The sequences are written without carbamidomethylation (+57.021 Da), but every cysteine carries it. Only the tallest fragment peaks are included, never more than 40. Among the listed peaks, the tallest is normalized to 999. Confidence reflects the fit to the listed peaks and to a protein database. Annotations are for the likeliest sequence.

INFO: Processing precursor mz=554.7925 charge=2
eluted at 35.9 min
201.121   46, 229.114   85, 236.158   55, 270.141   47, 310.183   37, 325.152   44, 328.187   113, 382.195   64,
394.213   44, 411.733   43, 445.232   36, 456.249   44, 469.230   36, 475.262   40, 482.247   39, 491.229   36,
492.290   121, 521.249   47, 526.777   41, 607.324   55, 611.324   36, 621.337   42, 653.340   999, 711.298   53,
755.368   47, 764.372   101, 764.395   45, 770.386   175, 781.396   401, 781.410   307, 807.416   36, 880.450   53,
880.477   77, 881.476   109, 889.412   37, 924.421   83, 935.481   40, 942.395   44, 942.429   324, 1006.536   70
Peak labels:
653.340 → y_5
781.396 → y_6 +Q
880.477 → y_7 +V
229.114 → b_2 +DL
328.187 → b_3 +V
456.249 → b_4 +Q
764.372 → y_6-NH3
201.121 → a_2
Leading candidate: DLVQPYFAR (prob. 0.90)
Mods: none
Formula: C52H77N13O14
Calculated mass: 1107.5713 Da
Precursor error: -0.8 ppm
Share of listed intensity explained: 45%
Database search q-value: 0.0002
Precursor neutral mass: 1107.570 Da

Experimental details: The sample originates from Caulobacter vibrioides NA1000. The sample: strain: NA1000; medium: PYE. Proteolytic enzyme: trypsin. Acquisition was done on timsTOF Pro.